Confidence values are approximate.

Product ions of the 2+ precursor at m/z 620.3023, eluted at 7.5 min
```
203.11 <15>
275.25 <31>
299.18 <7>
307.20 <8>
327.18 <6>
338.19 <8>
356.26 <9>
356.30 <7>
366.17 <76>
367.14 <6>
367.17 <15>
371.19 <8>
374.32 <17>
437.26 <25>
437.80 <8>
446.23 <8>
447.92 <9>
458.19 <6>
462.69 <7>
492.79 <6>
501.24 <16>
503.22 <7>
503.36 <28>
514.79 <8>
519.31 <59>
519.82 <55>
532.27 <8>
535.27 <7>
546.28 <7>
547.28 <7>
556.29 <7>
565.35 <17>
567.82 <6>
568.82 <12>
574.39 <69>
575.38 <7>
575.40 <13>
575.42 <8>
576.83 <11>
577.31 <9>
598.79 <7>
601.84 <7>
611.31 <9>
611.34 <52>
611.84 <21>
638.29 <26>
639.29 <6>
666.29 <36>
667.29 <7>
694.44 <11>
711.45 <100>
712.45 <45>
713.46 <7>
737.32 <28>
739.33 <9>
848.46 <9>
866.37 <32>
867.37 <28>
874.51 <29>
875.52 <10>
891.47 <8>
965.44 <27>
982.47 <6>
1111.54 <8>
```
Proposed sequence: SDYYHAEVKK
Est. probability: 0.99
Molecular formula: C56H82N14O18
Calculated mass: 1238.5932 Da
Share of listed intensity explained: 67%
Bonds covered: 9 of 9
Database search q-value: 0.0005
Protein: Protein CCC1 (CCC1, P47818)
Location: 158-167
Termini: one end was not made by the enzyme
Identified fragments: 711.45 y6, 366.17 b3, 574.39 y5, 519.31 y8 2+, 611.34 precursor-H2O 2+, 712.45 y6 M+1, 666.29 b5, 866.37 b7, 275.25 y2, 874.51 y7, 737.32 b6, 503.36 y4, 965.44 b8, 638.29 a5, 374.32 y3, 501.24 a4, 203.11 b2, 576.83 y9 2+, 694.44 y6-NH3, 875.52 y7 M+1, 356.26 y3-H2O or y6 2+, 338.19 a3, 437.80 y7 2+, 547.28 b9 2+, 575.38 y5 M+1, 667.29 b5 M+1, 556.29 y5-H2O, 567.82 y9-H2O 2+, 367.14 b3 M+1

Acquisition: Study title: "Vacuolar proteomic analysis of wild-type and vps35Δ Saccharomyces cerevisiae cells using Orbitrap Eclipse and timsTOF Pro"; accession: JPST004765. Taxonomy: Saccharomyces cerevisiae. Sample details: strain: BY4741; material: isolated vacuoles; genotype: vps35 deletion; time: stationary phase. Proteolytic enzyme: trypsin. Fragment m/z values are accurate only to about 0.5.